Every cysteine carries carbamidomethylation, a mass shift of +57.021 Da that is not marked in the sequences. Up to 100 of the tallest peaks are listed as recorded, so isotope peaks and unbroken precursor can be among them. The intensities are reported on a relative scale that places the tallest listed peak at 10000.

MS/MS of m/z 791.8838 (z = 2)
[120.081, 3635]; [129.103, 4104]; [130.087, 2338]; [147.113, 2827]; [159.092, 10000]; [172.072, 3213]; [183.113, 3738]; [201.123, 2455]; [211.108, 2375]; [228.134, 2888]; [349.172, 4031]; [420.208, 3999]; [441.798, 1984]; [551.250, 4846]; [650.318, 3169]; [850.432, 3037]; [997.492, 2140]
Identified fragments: 147.113 is y1 +K, 349.172 is y3 +SD, 420.208 is y4 +A, 551.250 is y5 +M, 650.318 is y6 +V, 850.432 is y8 +SI, 228.134 is b2 +LN, 129.103 is y1-H2O, 130.087 is y1-NH3, 211.108 is b2-NH3, 172.072 is int NG, 183.113 is int SI-H2O, 201.123 is int SI, 120.081 is immonium F, 159.092 is immonium W
Peptide call: LNGDWFSIVMASDK 0.99
Mods: none
Calculated monoisotopic mass: 1581.7497 Da
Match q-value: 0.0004
Observed mass: 1581.753 Da
Residues whose order the peaks leave open: L1-N2, G3-F6, S7-I8, S12-D13

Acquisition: The biological source of the sample is Rattus norvegicus. Experimental condition: method: nanoLC-MS/MS, data-dependent acquisition, label-free. Protein digestion was performed with trypsin.